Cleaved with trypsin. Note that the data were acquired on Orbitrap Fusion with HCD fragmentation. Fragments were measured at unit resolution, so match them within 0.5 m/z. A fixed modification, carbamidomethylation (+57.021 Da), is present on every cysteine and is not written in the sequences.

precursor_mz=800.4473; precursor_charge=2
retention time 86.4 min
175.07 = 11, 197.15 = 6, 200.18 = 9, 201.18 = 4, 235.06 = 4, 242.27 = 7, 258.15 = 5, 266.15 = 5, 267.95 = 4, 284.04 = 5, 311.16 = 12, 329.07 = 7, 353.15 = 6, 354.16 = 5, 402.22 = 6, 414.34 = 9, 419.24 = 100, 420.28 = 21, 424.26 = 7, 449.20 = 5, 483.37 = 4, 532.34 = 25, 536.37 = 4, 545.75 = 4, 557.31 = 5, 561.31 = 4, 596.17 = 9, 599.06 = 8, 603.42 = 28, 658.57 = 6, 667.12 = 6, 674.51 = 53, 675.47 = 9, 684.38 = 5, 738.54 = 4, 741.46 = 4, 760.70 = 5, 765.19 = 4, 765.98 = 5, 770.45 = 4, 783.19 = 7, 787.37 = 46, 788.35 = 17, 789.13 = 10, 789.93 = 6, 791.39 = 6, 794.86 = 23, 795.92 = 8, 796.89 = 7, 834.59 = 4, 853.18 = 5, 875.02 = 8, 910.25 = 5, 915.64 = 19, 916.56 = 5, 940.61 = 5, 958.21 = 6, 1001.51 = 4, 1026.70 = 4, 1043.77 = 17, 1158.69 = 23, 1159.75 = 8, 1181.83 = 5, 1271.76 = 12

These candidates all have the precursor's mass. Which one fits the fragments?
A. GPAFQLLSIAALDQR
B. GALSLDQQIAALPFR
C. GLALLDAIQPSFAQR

Answer: B

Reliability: 99%
What each peak is: 175.07 [y1] | 242.27 [b3] | 311.16 [b4-H2O] | 402.22 [y3-NH3] | 414.34 [a5] | 419.24 [y3] | 420.28 [y3+i] | 424.26 [b5-H2O] | 532.34 [y4] | 557.31 [b6] | 603.42 [y5] | 674.51 [y6] | 675.47 [y6+i] | 770.45 [y7-NH3] | 787.37 [y7] | 788.35 [y7+i] | 915.64 [y8] | 916.56 [y8+i] | 1026.70 [y9-NH3] | 1043.77 [y9] | 1158.69 [y10] | 1159.75 [y10+i] | 1181.83 [b12] | 1271.76 [y11]